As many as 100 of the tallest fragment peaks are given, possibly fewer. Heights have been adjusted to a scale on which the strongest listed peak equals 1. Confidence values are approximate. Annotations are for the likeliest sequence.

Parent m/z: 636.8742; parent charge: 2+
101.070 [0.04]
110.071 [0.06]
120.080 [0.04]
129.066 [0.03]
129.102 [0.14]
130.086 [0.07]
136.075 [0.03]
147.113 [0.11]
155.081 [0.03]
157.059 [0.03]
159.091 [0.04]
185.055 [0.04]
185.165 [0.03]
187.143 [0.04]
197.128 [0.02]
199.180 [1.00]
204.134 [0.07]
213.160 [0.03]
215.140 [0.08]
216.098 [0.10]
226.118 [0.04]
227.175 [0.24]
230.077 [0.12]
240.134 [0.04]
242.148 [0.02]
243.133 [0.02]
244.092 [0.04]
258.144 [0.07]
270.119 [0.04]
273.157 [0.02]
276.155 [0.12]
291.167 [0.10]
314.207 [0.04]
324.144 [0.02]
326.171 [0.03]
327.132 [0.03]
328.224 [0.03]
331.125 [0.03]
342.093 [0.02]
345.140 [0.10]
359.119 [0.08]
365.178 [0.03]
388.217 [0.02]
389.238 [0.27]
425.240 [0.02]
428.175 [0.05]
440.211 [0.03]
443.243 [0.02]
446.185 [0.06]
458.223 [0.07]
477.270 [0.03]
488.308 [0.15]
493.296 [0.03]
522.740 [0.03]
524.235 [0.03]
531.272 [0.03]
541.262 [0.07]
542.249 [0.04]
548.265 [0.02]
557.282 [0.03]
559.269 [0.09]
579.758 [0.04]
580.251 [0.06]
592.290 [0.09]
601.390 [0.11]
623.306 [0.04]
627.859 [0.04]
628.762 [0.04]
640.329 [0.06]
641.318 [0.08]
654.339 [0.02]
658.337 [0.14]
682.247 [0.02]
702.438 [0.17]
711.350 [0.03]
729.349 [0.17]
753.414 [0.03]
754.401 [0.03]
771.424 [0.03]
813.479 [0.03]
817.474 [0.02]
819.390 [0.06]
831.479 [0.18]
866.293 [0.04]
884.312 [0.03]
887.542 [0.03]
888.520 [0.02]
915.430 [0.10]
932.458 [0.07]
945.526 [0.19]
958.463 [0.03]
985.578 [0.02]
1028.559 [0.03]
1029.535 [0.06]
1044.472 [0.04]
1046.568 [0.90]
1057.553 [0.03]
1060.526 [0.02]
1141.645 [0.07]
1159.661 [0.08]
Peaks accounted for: 147.113 y1+ +K; 276.155 y2+ +E; 389.238 y3+ +I; 488.308 y4+ +V; 601.390 y5+ +L; 702.438 y6+ +T; 831.479 y7+ +E; 945.526 y8+ +N; 1046.568 y9+ +T; 1159.661 y10+ +I; 227.175 b2+ +II; 328.224 b3+ +T; 129.102 y1-H2O+; 130.086 y1-NH3+; 258.144 y2-H2O+; 1028.559 y9-H2O+; 1029.535 y9-NH3+; 1141.645 y10-H2O+; 425.240 b4-NH3+; 654.339 b6-H2O+; 199.180 a2+; 185.165 internal LV-CO; 187.143 internal IT-CO; 197.128 internal IT-H2O; 213.160 internal LV; 215.140 internal IT; 216.098 internal TN; 243.133 internal IE; 244.092 internal NE; 314.207 internal TLV; 327.132 internal TNE-H2O; 345.140 internal TNE; 446.185 internal TNET; 458.223 internal ITNE
Best match: IITNETLVIEK
Est. probability: 0.99
Modifications: none; Elemental formula: C57H101N13O19; Calculated mass: 1271.7337 Da; Error: +0.1 ppm; Explained intensity: 61%; Bonds covered: 10 of 10; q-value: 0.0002; Residues whose order the peaks leave open: none

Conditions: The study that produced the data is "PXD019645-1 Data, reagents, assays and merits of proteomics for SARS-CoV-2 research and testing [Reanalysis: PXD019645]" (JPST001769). Proteins were cut into peptides with trypsin. Which instrument? Orbitrap Fusion Lumos.